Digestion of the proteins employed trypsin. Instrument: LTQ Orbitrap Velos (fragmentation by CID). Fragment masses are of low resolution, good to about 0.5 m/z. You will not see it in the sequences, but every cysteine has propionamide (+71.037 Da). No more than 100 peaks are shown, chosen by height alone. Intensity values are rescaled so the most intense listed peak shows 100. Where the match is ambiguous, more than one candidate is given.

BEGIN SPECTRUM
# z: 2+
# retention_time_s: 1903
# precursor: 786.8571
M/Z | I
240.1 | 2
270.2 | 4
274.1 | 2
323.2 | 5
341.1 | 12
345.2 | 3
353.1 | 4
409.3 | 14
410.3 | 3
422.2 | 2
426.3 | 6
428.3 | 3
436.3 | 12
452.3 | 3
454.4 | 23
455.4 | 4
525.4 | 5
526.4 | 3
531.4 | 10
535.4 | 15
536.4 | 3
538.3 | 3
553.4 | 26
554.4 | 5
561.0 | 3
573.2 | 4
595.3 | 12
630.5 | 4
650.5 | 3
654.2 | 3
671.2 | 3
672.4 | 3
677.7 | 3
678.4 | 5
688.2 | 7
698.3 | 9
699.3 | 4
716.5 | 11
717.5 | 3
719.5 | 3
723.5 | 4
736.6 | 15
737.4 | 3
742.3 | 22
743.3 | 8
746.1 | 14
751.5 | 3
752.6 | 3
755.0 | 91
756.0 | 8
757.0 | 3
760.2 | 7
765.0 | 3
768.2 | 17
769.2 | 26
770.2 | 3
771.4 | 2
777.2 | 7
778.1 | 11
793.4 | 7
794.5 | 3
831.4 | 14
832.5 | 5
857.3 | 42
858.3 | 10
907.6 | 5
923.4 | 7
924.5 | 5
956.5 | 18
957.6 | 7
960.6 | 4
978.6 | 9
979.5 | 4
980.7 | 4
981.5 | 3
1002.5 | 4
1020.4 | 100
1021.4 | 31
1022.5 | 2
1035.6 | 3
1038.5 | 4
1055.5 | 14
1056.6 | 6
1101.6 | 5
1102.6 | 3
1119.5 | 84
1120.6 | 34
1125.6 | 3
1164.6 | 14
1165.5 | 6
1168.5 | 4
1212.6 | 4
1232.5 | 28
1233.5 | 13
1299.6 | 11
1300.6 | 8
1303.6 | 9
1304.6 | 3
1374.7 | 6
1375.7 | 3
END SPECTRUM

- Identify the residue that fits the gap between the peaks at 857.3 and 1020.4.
  The residue matching the gap of 163.1 is tyrosine (Y), residue mass 163.1.

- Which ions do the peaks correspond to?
  409.3: y3, 538.3: y4, 595.3: y5, 742.3: y6, 857.3: y7, 1020.4: y8, 1119.5: y9, 1232.5: y10, 1303.6: y11, 1374.7: y12, 736.6: y13^2, 270.2: b3, 341.1: b4, 454.4: b5, 553.4: b6, 716.5: b7, 831.4: b8, 978.6: b9, 1035.6: b10, 1164.6: b11, 1101.6: y9-H2O, 323.2: b4-H2O, 436.3: b5-H2O, 535.4: b6-H2O, 960.6: b9-H2O, 426.3: a5, 525.4: a6, 778.1: precursor-H2O^2, 410.3: y3 isotope, 455.4: b5 isotope, 554.4: b6 isotope, 717.5: b7 isotope, 743.3: y6 isotope, 832.5: b8 isotope, 858.3: y7 isotope, 979.5: b9 isotope, 1021.4: y8 isotope, 1102.6: y9-H2O isotope, 1120.6: y9 isotope, 1165.5: b11 isotope, 1233.5: y10 isotope, 1304.6: y11 isotope, 1375.7: y12 isotope

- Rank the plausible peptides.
  TPAAIVYDM[Oxidation]GESM[Oxidation]R
Confidence in the match: 0.99
Next best: none close

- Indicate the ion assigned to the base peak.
  The signal at m/z 1020.4 corresponds to y8, namely the last 8 residues (YDMGESMR), charge 1+.

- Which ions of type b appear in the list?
  b3, b4, b5, b6, b7, b8, b9, b10 and b11.

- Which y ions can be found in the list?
  y3, y4, y5, y6, y7, y8, y9, y10, y11, y12 and y13.